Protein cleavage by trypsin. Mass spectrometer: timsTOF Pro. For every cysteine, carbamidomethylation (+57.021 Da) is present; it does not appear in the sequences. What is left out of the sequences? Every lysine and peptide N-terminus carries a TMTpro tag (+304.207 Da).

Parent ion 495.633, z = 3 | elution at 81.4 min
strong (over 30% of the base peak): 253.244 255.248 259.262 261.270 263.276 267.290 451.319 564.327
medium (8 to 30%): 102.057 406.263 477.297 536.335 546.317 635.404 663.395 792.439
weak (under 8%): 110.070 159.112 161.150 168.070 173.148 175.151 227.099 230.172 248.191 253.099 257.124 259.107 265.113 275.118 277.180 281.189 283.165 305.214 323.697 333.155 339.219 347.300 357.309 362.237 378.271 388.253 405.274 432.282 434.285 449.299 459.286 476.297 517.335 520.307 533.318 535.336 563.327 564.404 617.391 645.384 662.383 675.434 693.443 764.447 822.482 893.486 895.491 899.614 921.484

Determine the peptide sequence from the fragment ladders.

Precursor m/z 495.633 at 3+ works out to 1483.877 Da neutral mass.

y ions, from the C-terminus, starting at water plus a proton (19.018):
y1 451.319: +432.301 = K(+304.21)
y2 564.404: +113.085 = L/I
y3 693.443: +129.039 = E
y4 822.482: +129.039 = E
The whole peptide (MH+) lies 662.40 above the last y ion, matching a gap (residues unknown)

The b-ion series, read from the N-terminus, with a start of 1.007 (one proton):
b1 406.263: +405.256 = T with the terminal +304.21
b2 477.297: +71.034 = A
b3 564.327: +87.030 = S
b4 663.395: +99.068 = V
b5 792.439: +129.044 = E
b6 921.484: +129.045 = E
Last b -> MH+ - H2O (whole peptide): 545.39 = maybe K(+304.21) + L/I; order not shown

The spectrum is assigned to TASVEEIK, calculated mass 1483.874 Da. Telling L from I takes more than these masses.

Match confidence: 99%
Fragment annotation: 305.214 (intact tag), 378.271 (a1), 406.263 (b1), 434.285 (y1-NH3), 449.299 (a2), 451.319 (y1), 459.286 (b2-H2O), 477.297 (b2), 536.335 (a3), 546.317 (b3-H2O), 564.327 (b3), 564.404 (y2), 635.404 (a4), 645.384 (b4-H2O), 663.395 (b4), 675.434 (y3-H2O), 693.443 (y3), 764.447 (a5), 792.439 (b5), 822.482 (y4), 893.486 (a6), 921.484 (b6)